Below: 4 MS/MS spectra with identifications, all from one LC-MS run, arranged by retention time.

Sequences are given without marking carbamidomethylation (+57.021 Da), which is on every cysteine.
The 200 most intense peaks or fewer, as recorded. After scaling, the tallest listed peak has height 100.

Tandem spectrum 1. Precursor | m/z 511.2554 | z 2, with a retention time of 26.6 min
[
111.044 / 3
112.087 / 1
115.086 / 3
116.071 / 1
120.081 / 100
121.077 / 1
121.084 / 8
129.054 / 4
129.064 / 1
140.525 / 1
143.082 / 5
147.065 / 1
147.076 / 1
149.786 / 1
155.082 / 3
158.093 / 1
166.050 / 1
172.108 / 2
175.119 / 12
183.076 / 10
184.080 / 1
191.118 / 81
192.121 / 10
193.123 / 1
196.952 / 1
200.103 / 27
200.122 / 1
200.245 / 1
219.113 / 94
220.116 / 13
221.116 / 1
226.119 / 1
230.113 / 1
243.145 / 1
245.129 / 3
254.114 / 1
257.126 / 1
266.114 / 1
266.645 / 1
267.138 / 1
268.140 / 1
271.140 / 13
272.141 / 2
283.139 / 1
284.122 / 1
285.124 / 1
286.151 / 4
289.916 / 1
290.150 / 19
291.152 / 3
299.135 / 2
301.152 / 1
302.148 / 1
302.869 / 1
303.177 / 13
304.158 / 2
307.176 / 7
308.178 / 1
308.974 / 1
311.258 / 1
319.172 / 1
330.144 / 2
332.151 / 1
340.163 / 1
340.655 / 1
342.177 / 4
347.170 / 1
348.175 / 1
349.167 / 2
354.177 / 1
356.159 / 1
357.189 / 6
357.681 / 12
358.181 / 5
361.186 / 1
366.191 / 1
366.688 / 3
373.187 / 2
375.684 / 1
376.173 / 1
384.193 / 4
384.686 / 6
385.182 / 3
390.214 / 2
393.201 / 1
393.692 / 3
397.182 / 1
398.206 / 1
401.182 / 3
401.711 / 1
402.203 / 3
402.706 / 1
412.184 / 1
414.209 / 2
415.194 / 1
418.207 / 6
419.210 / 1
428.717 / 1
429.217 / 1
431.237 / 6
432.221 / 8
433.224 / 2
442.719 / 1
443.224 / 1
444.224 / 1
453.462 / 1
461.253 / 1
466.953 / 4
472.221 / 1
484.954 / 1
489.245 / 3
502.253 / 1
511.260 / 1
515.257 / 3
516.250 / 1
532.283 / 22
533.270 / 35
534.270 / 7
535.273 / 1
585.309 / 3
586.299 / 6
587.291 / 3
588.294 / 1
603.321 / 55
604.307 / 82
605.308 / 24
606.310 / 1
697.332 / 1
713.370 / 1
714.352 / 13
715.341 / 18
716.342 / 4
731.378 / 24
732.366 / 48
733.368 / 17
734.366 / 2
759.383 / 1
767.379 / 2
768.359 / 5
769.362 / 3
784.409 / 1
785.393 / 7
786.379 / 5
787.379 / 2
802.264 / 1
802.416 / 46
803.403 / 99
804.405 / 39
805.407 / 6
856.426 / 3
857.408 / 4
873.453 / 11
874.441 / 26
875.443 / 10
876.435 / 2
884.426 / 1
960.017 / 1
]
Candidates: {"FAAQATQ[+0.9840]QR": "95%"}
Formula: C43H68N14O15
Explained intensity: 76%
Neutral mass: 1020.496 Da
Ions assigned: Imm-R-NH3 at 112.087, int AA-CO at 115.086, Imm-F at 120.081, Imm-F M+1 at 121.084, int AA at 143.082, y1-NH3 at 158.093, int AQ-CO at 172.108, y1 at 175.119, a2 at 191.118, a2 M+1 at 192.121, a2 M+2 at 193.123, int AQ at 200.103, b2 at 219.113, b2 M+1 at 220.116, y4++ at 267.138, int AAQ at 271.140, int AAQ M+1 at 272.141, int QAT-H2O at 283.139, y2-NH3 at 286.151, b3 at 290.150, b3 M+1 at 291.152, int QAT at 301.152, y2 at 303.177, int AAQA at 342.177, y6-H2O++ at 357.681, y6-H2O++ M+1 at 358.181, y6++ at 366.688, a4 at 390.214, y7-H2O++ at 393.201, y7-NH3++ at 393.692, b4-NH3 at 401.182, y7++ at 402.203, y7++ M+1 at 402.706, y3-H2O at 414.209, y3-NH3 at 415.194, b4 at 418.207, b4 M+1 at 419.210, y8-H2O++ at 428.717, y8-H2O++ M+1 at 429.217, y3 at 432.221, y3 M+1 at 433.224, a5 at 461.253, b5-NH3 at 472.221, b5 at 489.245, precursor-H2O++ at 502.253, precursor++ at 511.260, y4-H2O at 515.257, y4 at 533.270, y4 M+1 at 534.270, y4 M+2 at 535.273, y5-H2O at 586.299, y5 at 604.307, y5 M+1 at 605.308, y5 M+2 at 606.310, y6-H2O at 714.352, y6-NH3 at 715.341, y6-NH3 M+1 at 716.342, y6 at 732.366, y6 M+1 at 733.368, y6 M+2 at 734.366, y7-H2O at 785.393, y7-NH3 at 786.379, y7-NH3 M+1 at 787.379, y7 at 803.403, y7 M+1 at 804.405, y7 M+2 at 805.407, y8-H2O at 856.426, y8-NH3 at 857.408, y8 at 874.441, y8 M+1 at 875.443

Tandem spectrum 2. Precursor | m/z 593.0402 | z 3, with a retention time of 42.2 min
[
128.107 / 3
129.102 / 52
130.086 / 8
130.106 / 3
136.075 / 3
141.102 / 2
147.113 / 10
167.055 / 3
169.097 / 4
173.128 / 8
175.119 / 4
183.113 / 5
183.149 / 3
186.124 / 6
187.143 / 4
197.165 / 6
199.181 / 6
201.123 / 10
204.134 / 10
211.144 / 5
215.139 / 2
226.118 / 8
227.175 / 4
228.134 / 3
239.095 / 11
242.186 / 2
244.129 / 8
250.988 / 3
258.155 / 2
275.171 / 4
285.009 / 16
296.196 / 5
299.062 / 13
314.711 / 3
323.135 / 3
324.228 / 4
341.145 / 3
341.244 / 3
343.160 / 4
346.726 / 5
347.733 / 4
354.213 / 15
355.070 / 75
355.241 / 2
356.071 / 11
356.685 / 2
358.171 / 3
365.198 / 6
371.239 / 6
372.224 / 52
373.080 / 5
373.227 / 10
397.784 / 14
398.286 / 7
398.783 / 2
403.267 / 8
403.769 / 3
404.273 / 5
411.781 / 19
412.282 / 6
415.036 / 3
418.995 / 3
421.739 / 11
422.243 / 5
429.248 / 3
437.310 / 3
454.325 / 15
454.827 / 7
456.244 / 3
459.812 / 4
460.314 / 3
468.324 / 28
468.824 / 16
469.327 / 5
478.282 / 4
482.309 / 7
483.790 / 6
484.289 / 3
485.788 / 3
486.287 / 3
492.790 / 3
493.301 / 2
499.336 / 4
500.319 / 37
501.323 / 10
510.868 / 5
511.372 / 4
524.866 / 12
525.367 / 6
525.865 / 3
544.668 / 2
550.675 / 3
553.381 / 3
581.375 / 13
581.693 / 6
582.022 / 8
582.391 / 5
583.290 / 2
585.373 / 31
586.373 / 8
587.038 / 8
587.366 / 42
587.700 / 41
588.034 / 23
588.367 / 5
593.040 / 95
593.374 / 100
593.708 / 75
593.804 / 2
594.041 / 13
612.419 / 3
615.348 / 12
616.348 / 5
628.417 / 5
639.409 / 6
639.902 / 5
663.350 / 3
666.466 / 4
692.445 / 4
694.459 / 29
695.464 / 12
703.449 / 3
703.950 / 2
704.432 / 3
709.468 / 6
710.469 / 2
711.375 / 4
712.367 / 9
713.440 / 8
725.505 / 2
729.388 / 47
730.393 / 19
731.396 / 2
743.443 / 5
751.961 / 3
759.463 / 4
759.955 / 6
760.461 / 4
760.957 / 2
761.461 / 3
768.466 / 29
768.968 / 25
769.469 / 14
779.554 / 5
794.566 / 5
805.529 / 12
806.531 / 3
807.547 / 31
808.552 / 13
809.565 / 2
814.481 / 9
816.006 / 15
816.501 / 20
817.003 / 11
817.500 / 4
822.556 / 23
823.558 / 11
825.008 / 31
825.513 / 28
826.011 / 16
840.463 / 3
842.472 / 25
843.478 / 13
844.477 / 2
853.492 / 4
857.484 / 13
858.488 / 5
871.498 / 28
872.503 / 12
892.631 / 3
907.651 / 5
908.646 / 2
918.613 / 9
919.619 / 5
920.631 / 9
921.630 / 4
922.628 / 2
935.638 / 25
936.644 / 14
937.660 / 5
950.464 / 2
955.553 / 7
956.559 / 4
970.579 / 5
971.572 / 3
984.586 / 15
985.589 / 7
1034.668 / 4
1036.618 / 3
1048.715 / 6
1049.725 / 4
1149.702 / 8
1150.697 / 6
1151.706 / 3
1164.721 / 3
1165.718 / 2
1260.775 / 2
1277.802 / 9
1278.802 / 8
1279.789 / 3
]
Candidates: {"KITRPLLLLNDKPAGK": "99%"}
Formula: C81H145N23O21
Explained intensity: 67%
Neutral mass: 1776.099 Da
Ions assigned: y1-H2O at 129.102, y1-NH3 at 130.086, y1-H2O M+1 at 130.106, int PA-CO at 141.102, y1 at 147.113, int PA at 169.097, int PL-CO at 183.149, y2-H2O at 186.124, int IT-CO at 187.143, int LL-CO at 199.181, y2 at 204.134, int PL at 211.144, int IT at 215.139, int PAG at 226.118, int LL at 227.175, int LN at 228.134, b2 at 242.186, int DK at 244.129, int TR at 258.155, y3 at 275.171, int PLL at 324.228, int LND at 343.160, b6-NH3++ at 346.726, y4-H2O at 354.213, b6++ at 355.241, y7-NH3++ at 356.685, int NDK at 358.171, y7++ at 365.198, int ITR at 371.239, y4 at 372.224, y4 M+1 at 373.227, b7-NH3++ at 403.267, b7-NH3++ M+1 at 403.769, b7++ at 411.781, b7++ M+1 at 412.282, y8++ at 421.739, y8++ M+1 at 422.243, int PLLL at 437.310, int LLND at 456.244, b8-NH3++ at 459.812, b8-NH3++ M+1 at 460.314, b8++ at 468.324, b8++ M+1 at 468.824, b8++ M+2 at 469.327, y9++ at 478.282, b4-NH3 at 482.309, b4 at 499.336, y5 at 500.319, y5 M+1 at 501.323, b9++ at 524.866, b9++ M+1 at 525.367, b9++ M+2 at 525.865, precursor-H2O+++ at 587.038, precursor-NH3+++ at 587.366, precursor-NH3+++ M+1 at 587.700, precursor-NH3+++ M+2 at 588.034, precursor-NH3+++ M+3 at 588.367, precursor+++ at 593.040, precursor+++ M+1 at 593.374, precursor+++ M+2 at 593.708, precursor+++ M+3 at 594.041, y6 at 615.348, y6 M+1 at 616.348, b6-NH3 at 692.445, b12++ at 703.449, b12++ M+1 at 703.950, b6 at 709.468, b6 M+1 at 710.469, y7-H2O at 711.375, y7-NH3 at 712.367, y7 at 729.388, y7 M+1 at 730.393, y7 M+2 at 731.396, y14-H2O++ at 759.463, y14-NH3++ at 759.955, y14-NH3++ M+1 at 760.461, y14-NH3++ M+2 at 760.957, y14-NH3++ M+3 at 761.461, y14++ at 768.466, y14++ M+1 at 768.968, y14++ M+2 at 769.469, a7 at 794.566, b7-NH3 at 805.529, b7-NH3 M+1 at 806.531, b15++ at 816.006, y15-NH3++ at 816.501, y15-NH3++ M+1 at 817.003, y15-NH3++ M+2 at 817.500, b7 at 822.556, b7 M+1 at 823.558, y15++ at 825.008, y15++ M+1 at 825.513, y15++ M+2 at 826.011, y8 at 842.472, y8 M+1 at 843.478, y8 M+2 at 844.477, a8 at 907.651, a8 M+1 at 908.646, b8-NH3 at 918.613, b8-NH3 M+1 at 919.619, b8 at 935.638, b8 M+1 at 936.644, y9 at 955.553, y9 M+1 at 956.559, b9 at 1048.715, b9 M+1 at 1049.725, b11-NH3 at 1260.775, b11 at 1277.802, b11 M+1 at 1278.802

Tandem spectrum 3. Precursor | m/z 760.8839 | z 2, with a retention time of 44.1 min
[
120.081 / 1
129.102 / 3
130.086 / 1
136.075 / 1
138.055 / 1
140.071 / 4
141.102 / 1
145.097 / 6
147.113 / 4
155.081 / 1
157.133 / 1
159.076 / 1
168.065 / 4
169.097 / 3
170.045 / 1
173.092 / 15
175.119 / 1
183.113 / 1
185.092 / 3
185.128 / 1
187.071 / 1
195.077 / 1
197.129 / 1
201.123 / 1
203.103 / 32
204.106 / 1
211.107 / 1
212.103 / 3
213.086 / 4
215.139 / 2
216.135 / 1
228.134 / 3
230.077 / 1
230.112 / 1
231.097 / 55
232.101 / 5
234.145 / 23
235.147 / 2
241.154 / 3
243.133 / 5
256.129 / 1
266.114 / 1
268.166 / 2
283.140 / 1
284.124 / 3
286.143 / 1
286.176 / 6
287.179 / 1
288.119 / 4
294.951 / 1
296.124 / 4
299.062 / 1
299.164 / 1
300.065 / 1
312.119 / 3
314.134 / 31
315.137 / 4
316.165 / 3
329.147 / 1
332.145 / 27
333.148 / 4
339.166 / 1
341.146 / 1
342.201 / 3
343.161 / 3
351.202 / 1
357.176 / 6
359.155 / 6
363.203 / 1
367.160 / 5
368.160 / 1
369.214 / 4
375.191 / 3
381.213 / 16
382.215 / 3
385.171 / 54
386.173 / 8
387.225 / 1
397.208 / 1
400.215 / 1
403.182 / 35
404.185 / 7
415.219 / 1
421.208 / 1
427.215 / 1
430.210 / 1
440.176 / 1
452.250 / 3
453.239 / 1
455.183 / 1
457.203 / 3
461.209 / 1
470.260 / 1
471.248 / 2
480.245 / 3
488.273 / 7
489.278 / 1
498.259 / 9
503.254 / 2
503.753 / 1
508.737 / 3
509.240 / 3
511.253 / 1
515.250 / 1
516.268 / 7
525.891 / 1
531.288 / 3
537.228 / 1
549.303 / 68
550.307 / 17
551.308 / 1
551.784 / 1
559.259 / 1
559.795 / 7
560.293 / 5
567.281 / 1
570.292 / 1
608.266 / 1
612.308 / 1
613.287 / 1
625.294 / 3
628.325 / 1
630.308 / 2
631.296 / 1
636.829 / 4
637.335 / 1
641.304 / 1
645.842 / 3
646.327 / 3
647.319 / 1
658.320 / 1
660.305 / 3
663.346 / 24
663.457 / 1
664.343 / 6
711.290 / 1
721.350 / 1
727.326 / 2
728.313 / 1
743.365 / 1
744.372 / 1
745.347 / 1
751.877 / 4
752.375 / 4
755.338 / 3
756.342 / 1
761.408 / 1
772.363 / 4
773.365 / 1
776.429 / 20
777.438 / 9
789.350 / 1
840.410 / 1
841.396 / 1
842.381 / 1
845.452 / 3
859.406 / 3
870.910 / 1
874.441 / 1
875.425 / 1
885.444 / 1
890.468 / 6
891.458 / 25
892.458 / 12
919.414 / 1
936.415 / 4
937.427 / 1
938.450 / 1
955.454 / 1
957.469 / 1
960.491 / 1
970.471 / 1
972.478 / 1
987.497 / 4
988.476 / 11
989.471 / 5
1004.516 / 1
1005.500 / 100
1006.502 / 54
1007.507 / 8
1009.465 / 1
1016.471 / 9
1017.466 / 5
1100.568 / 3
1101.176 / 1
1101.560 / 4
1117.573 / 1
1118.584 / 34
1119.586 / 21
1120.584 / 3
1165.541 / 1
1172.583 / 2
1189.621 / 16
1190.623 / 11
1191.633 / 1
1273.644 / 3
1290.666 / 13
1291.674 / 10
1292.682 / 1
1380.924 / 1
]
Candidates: {"TETAINN[+0.9840]LNPAFSK": "98%"}
Formula: C66H105N17O24
Explained intensity: 82%
Neutral mass: 1519.753 Da
Ions assigned: Imm-F at 120.081, y1-H2O at 129.102, y1-NH3 at 130.086, int PA-CO at 141.102, int TA-CO at 145.097, y1 at 147.113, int TA-H2O at 155.081, int AI-CO at 157.133, int PA at 169.097, int TA at 173.092, int AI at 185.128, a2 at 203.103, a2 M+1 at 204.106, int NP at 212.103, b2-H2O at 213.086, y2-H2O at 216.135, int IN at 228.134, int NN[+0.9840] at 230.077, b2 at 231.097, b2 M+1 at 232.101, y2 at 234.145, y2 M+1 at 235.147, int TAI-H2O at 268.166, int NPA at 283.140, int TAI at 286.176, int TAI M+1 at 287.179, b3-H2O at 314.134, b3-H2O M+1 at 315.137, int PAF at 316.165, b3 at 332.145, b3 M+1 at 333.148, int INN[+0.9840] at 343.161, y3-H2O at 363.203, y3 at 381.213, y3 M+1 at 382.215, b4-H2O at 385.171, b4-H2O M+1 at 386.173, b4 at 403.182, b4 M+1 at 404.185, int ETAI at 415.219, int NPAF at 430.210, y4 at 452.250, int NN[+0.9840]LN at 457.203, a5 at 488.273, a5 M+1 at 489.278, b5-H2O at 498.259, y9++ at 503.254, y9++ M+1 at 503.753, b5 at 516.268, y5-H2O at 531.288, y5 at 549.303, y5 M+1 at 550.307, y5 M+2 at 551.308, y10++ at 559.795, y10++ M+1 at 560.293, b6-NH3 at 613.287, b6 at 630.308, y12-H2O++ at 636.829, y12-H2O++ M+1 at 637.335, y12++ at 645.842, y6 at 663.346, y6 M+1 at 664.343, b7-H2O at 727.326, b7-NH3 at 728.313, precursor-H2O++ at 751.877, precursor-H2O++ M+1 at 752.375, y7 at 776.429, y7 M+1 at 777.438, b8-H2O at 840.410, b8-NH3 at 841.396, y8 at 891.458, y8 M+1 at 892.458, y9-H2O at 987.497, y9-NH3 at 988.476, y9-NH3 M+1 at 989.471, y9 at 1005.500, y9 M+1 at 1006.502, y9 M+2 at 1007.507, y10-H2O at 1100.568, y10-NH3 at 1101.560, y10 at 1118.584, y10 M+1 at 1119.586, y10 M+2 at 1120.584, y11 at 1189.621, y11 M+1 at 1190.623, y11 M+2 at 1191.633, y12-NH3 at 1273.644, y12 at 1290.666, y12 M+1 at 1291.674, y12 M+2 at 1292.682

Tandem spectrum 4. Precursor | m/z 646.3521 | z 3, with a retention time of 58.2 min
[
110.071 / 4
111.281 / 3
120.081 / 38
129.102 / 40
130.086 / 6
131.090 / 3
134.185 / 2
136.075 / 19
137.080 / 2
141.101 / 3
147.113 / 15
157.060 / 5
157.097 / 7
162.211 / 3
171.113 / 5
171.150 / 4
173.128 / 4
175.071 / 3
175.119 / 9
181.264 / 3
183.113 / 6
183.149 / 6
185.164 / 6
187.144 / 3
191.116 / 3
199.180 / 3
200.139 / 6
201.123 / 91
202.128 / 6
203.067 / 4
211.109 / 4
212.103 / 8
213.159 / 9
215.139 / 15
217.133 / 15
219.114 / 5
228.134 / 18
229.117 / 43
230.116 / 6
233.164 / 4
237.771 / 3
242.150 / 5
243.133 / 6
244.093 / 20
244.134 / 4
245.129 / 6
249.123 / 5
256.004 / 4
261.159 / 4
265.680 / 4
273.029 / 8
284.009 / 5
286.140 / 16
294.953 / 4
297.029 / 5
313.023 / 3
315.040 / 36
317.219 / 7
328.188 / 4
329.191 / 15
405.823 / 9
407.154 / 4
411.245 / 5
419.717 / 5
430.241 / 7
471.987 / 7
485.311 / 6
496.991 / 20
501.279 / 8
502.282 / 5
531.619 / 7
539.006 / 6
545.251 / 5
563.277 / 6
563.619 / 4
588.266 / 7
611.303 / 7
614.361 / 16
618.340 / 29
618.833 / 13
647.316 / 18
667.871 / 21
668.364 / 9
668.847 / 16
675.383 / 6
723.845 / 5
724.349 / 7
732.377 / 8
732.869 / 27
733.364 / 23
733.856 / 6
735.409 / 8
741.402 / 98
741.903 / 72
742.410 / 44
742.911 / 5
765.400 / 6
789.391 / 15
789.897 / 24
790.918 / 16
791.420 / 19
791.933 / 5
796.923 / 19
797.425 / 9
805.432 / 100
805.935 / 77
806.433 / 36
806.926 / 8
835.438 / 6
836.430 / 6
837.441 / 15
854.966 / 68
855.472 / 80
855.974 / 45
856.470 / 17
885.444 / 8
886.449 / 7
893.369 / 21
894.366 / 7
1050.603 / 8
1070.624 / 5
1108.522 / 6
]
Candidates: {"DIVQFVPFREFRNAAK": "90%"}
Formula: C90H137N25O23
Explained intensity: 55%
Neutral mass: 1936.034 Da
Ions assigned: Imm-F at 120.081, y1-H2O at 129.102, y1-NH3 at 130.086, y1 at 147.113, y2-H2O at 200.139, a2 at 201.123, a2 M+1 at 202.128, b2-H2O at 211.109, b2 at 229.117, b3 at 328.188, y10++ at 618.340, y11++ at 667.871, y12++ at 741.402, y12++ M+1 at 741.903, y12++ M+2 at 742.410, y12++ M+3 at 742.911, y13-NH3++ at 796.923, y13-NH3++ M+1 at 797.425, y13++ at 805.432, y13++ M+1 at 805.935, y13++ M+2 at 806.433, y7 at 835.438, y14++ at 854.966, y14++ M+1 at 855.472, y14++ M+2 at 855.974, y14++ M+3 at 856.470

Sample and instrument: Source organism: Homo sapiens. The peptides come from proteins digested with trypsin. Spectra were acquired by HCD fragmentation.